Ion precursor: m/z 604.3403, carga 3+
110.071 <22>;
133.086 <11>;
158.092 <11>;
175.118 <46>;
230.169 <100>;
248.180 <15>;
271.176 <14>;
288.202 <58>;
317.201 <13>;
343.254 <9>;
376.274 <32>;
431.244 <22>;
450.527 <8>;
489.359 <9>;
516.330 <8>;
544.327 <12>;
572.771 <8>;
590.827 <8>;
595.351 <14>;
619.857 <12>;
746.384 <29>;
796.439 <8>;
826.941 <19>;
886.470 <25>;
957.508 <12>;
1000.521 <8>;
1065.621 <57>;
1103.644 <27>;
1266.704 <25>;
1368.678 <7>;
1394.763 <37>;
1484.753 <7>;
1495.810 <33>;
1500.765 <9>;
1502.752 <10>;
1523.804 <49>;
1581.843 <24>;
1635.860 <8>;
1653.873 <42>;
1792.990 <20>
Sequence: [+229.1629]-SNLSDK[+229.1629]YQELR (confidence 99%)
Modified residues: a TMT 6/10/11-plex tag on the N-terminus and a TMT 6/10/11-plex tag on K6; Intensity explained: 62%; Bonds covered: 10 of 10; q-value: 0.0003; Observed mass: 1809.999 Da; Residues whose order the peaks leave open: none
Peak identities:
  230.169 intact tag
  288.202 y2
  1065.621 y6
  1523.804 b9
  175.118 y1
  1394.763 b8
  1495.810 a9
  746.384 b5
  1103.644 b6
  1266.704 b7
  431.244 b2
  271.176 y2-NH3
  317.201 b1
  544.327 b3
  158.092 y1-NH3
  590.827 y7^2
  516.330 a3

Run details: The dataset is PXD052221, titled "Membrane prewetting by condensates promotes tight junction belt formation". Species of origin: Canis lupus familiaris. Recorded for this sample: strain: MDCK-II. Enzyme used for proteolysis: trypsin. The mass spectrometer used for acquisition was Orbitrap Fusion Lumos.